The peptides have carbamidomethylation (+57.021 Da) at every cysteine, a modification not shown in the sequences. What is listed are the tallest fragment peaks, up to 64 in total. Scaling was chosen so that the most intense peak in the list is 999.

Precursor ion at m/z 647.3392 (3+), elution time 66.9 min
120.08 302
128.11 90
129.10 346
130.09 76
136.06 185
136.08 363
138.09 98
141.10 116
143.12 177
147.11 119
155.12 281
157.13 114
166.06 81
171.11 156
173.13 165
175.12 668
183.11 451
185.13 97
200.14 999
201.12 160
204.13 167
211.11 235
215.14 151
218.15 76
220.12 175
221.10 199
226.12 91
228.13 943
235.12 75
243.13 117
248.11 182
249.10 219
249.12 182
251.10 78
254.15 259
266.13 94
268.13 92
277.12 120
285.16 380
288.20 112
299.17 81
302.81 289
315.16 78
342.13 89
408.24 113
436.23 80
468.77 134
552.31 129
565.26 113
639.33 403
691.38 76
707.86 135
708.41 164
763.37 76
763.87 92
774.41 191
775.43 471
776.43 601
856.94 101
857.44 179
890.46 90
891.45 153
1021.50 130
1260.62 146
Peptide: NLGIQHPEDIDRYTLR
Est. probability: 99%
Modified residues: none
Bonds covered: 9 of 15
Protein: UPF0325 protein PMI2289 (PMI2289, B4F2D7)
Protein positions: 7-22
Neutral mass: 1938.996 Da
Matched peaks:
  200.14 a2
  228.13 b2
  175.12 y1
  639.33 y10 2+
  285.16 b3
  136.08 imm Y
  211.11 b2-NH3
  857.44 y14 2+ M+1
  708.41 y5
  1260.62 y10-NH3
  707.86 y11 2+
  468.77 y7 2+
  552.31 y4
  288.20 y2
  856.94 y14 2+
  268.13 b3-NH3
  763.87 y12-NH3 2+ M+1
  342.13 PED internal
  299.17 GIQ internal
  436.23 b8-H2O 2+
  691.38 y5-NH3
  763.37 y12-NH3 2+

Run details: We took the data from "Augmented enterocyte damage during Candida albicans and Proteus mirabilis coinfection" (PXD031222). The study's record names Candida albicans and Proteus mirabilis HI4320. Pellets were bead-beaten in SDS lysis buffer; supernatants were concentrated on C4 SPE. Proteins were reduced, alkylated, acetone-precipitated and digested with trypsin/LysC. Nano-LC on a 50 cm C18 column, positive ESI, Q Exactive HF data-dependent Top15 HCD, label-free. Peptides were produced with trypsin as the protease. Acquired on Q Exactive HF.